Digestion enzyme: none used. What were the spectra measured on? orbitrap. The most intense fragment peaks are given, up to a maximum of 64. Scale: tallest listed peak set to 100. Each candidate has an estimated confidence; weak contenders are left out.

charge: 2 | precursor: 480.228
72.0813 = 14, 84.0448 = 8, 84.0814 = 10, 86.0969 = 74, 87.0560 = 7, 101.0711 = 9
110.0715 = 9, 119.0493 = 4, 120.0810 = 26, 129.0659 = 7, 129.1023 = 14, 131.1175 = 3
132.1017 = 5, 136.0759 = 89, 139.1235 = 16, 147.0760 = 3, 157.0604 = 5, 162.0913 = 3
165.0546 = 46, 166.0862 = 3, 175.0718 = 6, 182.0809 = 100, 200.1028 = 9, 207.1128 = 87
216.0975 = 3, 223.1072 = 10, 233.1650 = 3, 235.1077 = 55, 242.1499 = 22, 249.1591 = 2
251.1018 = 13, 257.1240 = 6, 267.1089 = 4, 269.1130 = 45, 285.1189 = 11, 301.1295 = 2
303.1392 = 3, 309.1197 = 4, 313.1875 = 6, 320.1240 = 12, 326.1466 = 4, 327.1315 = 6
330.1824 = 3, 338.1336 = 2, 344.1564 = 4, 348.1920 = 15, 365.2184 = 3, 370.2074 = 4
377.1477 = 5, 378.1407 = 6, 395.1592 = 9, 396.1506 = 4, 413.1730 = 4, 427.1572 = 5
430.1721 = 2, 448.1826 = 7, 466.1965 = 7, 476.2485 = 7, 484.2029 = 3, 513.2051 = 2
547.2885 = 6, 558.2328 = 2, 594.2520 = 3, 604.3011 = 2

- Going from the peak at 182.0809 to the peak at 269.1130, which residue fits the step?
  Here the gap is 87.0321, a match for serine (S) with its residue mass of 87.0320.

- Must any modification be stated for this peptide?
  None to report.

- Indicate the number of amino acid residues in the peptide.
  Length: 9 residues.

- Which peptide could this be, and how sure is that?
  SFIQAGSSY 0.99

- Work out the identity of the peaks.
    84.04 imm. Q-NH3
  86.10 imm. L/I
  101.07 imm. Q
  120.08 imm. F
  129.07 int(AG)
  136.08 imm. Y
  147.08 int(SS-CO)
  157.06 int(SS-H2O)
  175.07 int(SS)
  182.08 y1
  200.10 int(QA)
  207.11 a2
  216.10 int(AGS)
  235.11 b2
  242.15 int(IQ)
  251.10 y2-H2O
  257.12 int(QAG)
  269.11 y2
  313.19 int(IQA)
  330.18 b3-H2O
  338.13 y3-H2O
  344.16 int(QAGS)
  348.19 b3
  370.21 int(IQAG)
  395.16 y4-H2O
  466.20 y5-H2O
  476.25 b4
  484.20 y5
  547.29 b5
  594.25 y6-H2O